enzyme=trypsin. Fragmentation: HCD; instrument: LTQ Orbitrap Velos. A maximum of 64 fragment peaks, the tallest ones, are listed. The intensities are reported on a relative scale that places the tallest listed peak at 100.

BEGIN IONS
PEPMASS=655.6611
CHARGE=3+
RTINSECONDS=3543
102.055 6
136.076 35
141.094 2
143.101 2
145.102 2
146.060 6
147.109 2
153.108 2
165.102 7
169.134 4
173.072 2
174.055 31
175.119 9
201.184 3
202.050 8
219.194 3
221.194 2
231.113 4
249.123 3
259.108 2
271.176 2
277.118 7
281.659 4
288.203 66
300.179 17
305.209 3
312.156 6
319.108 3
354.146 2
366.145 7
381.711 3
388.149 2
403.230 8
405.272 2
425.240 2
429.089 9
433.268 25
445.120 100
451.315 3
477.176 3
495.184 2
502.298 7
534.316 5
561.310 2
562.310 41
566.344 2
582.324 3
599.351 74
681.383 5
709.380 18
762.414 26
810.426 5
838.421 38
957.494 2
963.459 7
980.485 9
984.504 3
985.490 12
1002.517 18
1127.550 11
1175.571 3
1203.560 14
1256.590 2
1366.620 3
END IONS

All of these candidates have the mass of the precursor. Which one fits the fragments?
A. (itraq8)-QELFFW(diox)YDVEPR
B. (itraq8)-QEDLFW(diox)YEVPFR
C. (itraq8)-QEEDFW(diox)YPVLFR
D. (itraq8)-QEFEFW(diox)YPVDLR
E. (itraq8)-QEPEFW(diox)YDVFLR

Option D.

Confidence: probable, 90%
Peak annotations: y1 +R at 175.12; y2 +L at 288.20; y3 +D at 403.23; y4 +V at 502.30; y5 +P at 599.35; y5++ at 300.18; y6 +Y at 762.41; y6++ at 381.71; y7 +W(diox) at 980.49; y8 +F at 1127.55; y9 +E at 1256.59; b1 +(itraq8)-Q at 433.27; b2 +E at 562.31; b3 +F at 709.38; b4 +E at 838.42; b5 +F at 985.49; b6 +W(diox) at 1203.56; b7 +Y at 1366.62; y2-NH3 at 271.18; y5-NH3 at 582.32; y7-NH3 at 963.46; a1 at 405.27; a2 at 534.32; a3 at 681.38; a4 at 810.43; a5 at 957.49; a6 at 1175.57; int(EF-CO) at 249.12; int(EF-H2O) at 259.11; int(EF) at 277.12; int(PVD) at 312.16; int(FW(diox)) at 366.15; int(PVDL) at 425.24; int(EFW(diox)-H2O) at 477.18; int(EFW(diox)) at 495.18; imm E at 102.06; imm Y at 136.08; whole tag at 305.21